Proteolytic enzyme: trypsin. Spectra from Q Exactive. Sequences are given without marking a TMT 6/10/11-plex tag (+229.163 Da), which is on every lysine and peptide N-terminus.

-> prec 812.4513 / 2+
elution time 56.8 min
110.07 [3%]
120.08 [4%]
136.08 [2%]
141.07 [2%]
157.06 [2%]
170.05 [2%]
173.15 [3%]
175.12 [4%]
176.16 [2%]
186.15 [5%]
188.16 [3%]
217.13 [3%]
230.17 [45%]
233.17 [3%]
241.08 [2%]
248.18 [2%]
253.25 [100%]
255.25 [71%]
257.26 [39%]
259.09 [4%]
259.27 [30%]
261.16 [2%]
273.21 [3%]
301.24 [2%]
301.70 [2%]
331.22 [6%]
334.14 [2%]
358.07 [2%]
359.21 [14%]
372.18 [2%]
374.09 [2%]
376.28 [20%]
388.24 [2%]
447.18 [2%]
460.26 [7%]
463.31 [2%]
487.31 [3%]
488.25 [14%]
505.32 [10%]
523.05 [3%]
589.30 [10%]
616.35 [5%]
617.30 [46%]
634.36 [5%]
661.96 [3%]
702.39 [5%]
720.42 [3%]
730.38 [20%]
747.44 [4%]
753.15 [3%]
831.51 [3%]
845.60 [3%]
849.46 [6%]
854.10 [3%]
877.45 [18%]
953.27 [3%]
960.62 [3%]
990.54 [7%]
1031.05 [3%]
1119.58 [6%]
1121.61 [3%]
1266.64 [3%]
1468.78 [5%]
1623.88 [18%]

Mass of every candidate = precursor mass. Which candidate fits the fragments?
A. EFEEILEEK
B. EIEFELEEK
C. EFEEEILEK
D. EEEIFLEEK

Answer: D (EEEIFLEEK).

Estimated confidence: almost certain, 99%
Annotated peaks:
| m/z | ion |
|---|---|
| 617.30 | b3+ |
| 230.17 | intact tag |
| 376.28 | y1+ |
| 730.38 | b4+ |
| 1623.88 | prec+ |
| 877.45 | b5+ |
| 359.21 | b1+ |
| 488.25 | b2+ |
| 589.30 | a3+ |
| 505.32 | y2+ |
| 460.26 | a2+ |
| 990.54 | b6+ |
| 1119.58 | b7+ |
| 849.46 | a5+ |
| 331.22 | a1+ |
| 616.35 | y3-H2O+ |
| 702.39 | a4+ |
| 634.36 | y3+ |
| 120.08 | imm. F |
| 747.44 | y4+ |
| 487.31 | y2-H2O+ |
| 372.18 | internal EEI |